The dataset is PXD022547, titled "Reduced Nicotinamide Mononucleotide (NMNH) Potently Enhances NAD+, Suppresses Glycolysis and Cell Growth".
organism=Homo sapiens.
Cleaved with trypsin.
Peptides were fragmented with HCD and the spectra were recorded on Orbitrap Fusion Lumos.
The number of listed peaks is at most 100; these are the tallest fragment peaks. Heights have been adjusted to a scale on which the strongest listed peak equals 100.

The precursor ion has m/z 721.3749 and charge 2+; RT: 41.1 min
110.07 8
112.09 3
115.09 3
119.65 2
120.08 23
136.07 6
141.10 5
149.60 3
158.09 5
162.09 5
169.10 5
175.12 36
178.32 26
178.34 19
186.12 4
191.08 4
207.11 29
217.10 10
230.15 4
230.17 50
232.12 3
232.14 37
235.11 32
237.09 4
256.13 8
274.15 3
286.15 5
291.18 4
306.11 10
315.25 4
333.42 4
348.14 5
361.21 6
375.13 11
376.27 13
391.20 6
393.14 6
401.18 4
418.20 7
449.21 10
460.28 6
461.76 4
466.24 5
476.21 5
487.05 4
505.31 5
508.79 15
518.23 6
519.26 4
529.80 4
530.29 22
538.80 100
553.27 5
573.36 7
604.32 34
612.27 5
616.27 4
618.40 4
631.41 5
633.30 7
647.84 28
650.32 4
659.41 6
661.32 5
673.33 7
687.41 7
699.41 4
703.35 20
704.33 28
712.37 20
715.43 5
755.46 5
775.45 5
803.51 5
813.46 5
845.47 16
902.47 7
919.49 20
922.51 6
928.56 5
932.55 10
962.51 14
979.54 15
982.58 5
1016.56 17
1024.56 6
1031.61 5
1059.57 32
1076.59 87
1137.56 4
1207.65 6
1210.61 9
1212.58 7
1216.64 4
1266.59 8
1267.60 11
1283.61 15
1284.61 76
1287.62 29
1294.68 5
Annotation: y1 175.12 | y2 232.14 | y4 418.20 | y5 775.45 | y6 922.51 | y6^2 461.76 | y7 979.54 | y8 1076.59 | y8^2 538.80 | y9 1207.65 | y9^2 604.32 | y10 1294.68 | y10^2 647.84 | b2 235.11 | b7 1024.56 | b9 1210.61 | y1-17 158.09 | y4-17 401.18 | y7-17 962.51 | y8-17 1059.57 | y8-18^2 529.80 | y8-17^2 530.29 | b2-18 217.10 | b3-18 348.14 | a2 207.11 | precursor-18^2 712.37 | internal PGFK[+229.1629] 659.41 | imm(R-17) 112.09 | imm(F) 120.08 | cleaved tag 230.17
Shortlist:
- FSMPGFK[+229.1629]GEGR (prob. 99%)
Modifications: a TMT 6/10/11-plex tag on K7; Calculated monoisotopic mass: 1440.7387 Da; Share of listed intensity explained: 51%; Cleavages seen: 9 of 10; Protein: Neuroblast differentiation-associated protein AHNAK (AHNAK, Q09666); Position in protein: 1262-1272